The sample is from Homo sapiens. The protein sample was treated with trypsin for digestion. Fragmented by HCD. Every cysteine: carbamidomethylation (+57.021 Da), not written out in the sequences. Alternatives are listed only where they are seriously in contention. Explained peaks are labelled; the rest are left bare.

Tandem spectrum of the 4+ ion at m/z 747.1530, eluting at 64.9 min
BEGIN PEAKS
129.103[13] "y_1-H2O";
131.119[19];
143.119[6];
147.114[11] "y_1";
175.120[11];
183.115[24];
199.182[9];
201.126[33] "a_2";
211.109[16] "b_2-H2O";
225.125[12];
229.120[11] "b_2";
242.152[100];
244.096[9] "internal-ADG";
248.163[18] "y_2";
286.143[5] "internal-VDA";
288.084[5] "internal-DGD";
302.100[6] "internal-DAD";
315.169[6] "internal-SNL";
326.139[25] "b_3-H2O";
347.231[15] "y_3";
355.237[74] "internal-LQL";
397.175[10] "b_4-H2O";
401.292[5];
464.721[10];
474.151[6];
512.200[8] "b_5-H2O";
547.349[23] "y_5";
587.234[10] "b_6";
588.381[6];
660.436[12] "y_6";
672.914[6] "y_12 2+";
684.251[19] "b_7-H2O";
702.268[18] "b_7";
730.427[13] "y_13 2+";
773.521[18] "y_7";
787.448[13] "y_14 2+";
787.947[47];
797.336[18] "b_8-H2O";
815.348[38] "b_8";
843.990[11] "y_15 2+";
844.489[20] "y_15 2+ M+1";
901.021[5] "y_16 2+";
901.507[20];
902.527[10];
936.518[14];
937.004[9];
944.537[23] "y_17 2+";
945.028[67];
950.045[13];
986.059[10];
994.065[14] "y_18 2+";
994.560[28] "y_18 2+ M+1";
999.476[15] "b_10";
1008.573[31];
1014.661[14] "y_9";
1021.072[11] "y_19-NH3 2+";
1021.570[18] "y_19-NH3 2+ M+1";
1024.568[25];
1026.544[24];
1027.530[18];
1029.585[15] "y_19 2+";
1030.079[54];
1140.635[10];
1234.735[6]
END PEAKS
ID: EVDADGDLIAVSNLNDSDKLQLLSLVTK [0.99]
Formula: C128H217N33O48
Precursor error: +9.2 ppm
Share of listed intensity explained: 53%
Bond coverage: 19 of 27
From protein: Gasdermin-E (GSDME, O60443)
Location: 12-39
Protein's organism: Homo sapiens
Precursor neutral mass: 2984.583 Da